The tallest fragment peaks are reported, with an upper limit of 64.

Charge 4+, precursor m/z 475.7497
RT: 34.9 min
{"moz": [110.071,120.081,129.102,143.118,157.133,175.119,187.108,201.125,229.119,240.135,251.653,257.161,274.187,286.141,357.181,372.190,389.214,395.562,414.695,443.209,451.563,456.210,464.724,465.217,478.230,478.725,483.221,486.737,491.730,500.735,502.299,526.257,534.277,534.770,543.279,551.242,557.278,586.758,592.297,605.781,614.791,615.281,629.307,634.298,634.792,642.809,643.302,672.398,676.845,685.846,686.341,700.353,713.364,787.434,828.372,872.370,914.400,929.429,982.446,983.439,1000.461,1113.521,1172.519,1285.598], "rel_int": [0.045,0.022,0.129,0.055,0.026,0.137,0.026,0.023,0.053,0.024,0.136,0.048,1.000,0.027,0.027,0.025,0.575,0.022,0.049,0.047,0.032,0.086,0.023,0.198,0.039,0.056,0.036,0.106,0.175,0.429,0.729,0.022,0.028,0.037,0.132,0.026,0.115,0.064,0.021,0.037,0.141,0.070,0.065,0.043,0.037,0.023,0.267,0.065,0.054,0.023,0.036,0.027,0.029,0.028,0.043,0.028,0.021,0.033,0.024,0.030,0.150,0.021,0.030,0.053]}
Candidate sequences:
1) KWNFHDTAIDGILDVR, 0.99
Modifications: none
Molecular formula: C86H130N24O25
Mass error: +3.0 ppm
Share of listed intensity explained: 78%
Cleavages seen: 11 of 15
Species: Akkermansia muciniphila
Measured neutral mass: 1898.970 Da
Order not fixed by the main ion series: K1-H5
Peak labels: imm H = 110.071; imm F = 120.081; y1 = 175.119; int ID-CO = 201.125; int ID = 229.119; y4 2+ = 251.653; y2-NH3 = 257.161; y2 = 274.187; int IDG = 286.141; b5 2+ = 357.181; y3-NH3 = 372.190; y3 = 389.214; b6 2+ = 414.695; b7-H2O 2+ = 456.210; b7 2+ = 465.217; b8-H2O 2+ = 491.730; b8 2+ = 500.735; y4 = 502.299; b9 2+ = 557.278; b10-H2O 2+ = 605.781; b10 2+ = 614.791; b11-H2O 2+ = 634.298; b11-NH3 2+ = 634.792; b11 2+ = 643.302; y6 = 672.398; y7 = 787.434; b6 = 828.372; b7 = 929.429; b8-H2O = 982.446; b8-NH3 = 983.439; b8 = 1000.461; b11 = 1285.598

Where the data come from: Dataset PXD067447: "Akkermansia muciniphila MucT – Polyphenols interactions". The sample material stems from Akkermansia muciniphila ATCC BAA-835. Conditions of this sample: strain: MucT (ATCC BAA-835); material: cells; medium: basal medium; treatment: vehicle control; time: 12 h. Digestion: trypsin. Acquired on Orbitrap Exploris 480 with HCD.